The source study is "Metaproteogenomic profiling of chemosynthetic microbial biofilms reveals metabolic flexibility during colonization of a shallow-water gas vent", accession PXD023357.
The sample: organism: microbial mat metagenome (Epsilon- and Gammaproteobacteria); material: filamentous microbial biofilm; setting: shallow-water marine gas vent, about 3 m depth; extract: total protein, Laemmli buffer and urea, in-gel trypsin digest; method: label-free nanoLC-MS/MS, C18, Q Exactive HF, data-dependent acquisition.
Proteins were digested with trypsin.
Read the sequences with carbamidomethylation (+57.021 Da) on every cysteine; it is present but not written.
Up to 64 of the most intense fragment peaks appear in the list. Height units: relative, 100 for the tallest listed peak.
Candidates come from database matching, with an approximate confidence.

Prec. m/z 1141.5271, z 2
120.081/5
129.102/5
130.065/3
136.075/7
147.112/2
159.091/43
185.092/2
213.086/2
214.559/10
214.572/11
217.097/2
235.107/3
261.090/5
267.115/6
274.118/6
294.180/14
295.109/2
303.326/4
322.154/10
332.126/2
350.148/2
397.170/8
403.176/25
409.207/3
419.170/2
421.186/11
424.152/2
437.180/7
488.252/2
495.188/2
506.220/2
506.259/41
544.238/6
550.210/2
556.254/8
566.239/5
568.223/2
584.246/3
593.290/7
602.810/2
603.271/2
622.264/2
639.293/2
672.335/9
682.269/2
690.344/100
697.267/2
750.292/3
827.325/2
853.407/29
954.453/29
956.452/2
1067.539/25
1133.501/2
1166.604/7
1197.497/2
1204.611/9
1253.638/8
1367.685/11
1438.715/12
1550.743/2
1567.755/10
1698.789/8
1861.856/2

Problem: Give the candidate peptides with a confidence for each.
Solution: FSWYMEANSVITYPSPDFK
Confidence: near certain, 99%
Next best: none

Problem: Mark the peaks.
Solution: 120.08 -> imm. F, 129.10 -> y1-H2O, 136.08 -> imm. Y, 147.11 -> y1, 159.09 -> imm. W, 185.09 -> int PS, 213.09 -> int PD, 217.10 -> b2-H2O, 235.11 -> b2, 261.09 -> int ME, 267.12 -> int YM-CO, 274.12 -> int SW, 294.18 -> y2, 295.11 -> int YM, 322.15 -> int WY-CO, 332.13 -> int MEA, 350.15 -> int WY, 397.17 -> int PSPD, 403.18 -> b3-H2O, 409.21 -> y3, 419.17 -> int SWY-H2O, 421.19 -> b3, 424.15 -> int YME, 437.18 -> int SWY, 488.25 -> y4-H2O, 495.19 -> int YMEA, 506.26 -> y4, 544.24 -> int PSPDF, 556.25 -> a4, 566.24 -> b4-H2O, 568.22 -> int SWYM, 584.25 -> b4, 593.29 -> y5, 672.34 -> y6-H2O, 690.34 -> y6, 853.41 -> y7, 954.45 -> y8, 1067.54 -> y9, 1166.60 -> y10, 1197.50 -> b10-H2O, 1253.64 -> y11, 1367.69 -> y12, 1438.72 -> y13, 1550.74 -> y14-NH3, 1567.76 -> y14, 1698.79 -> y15, 1861.86 -> y16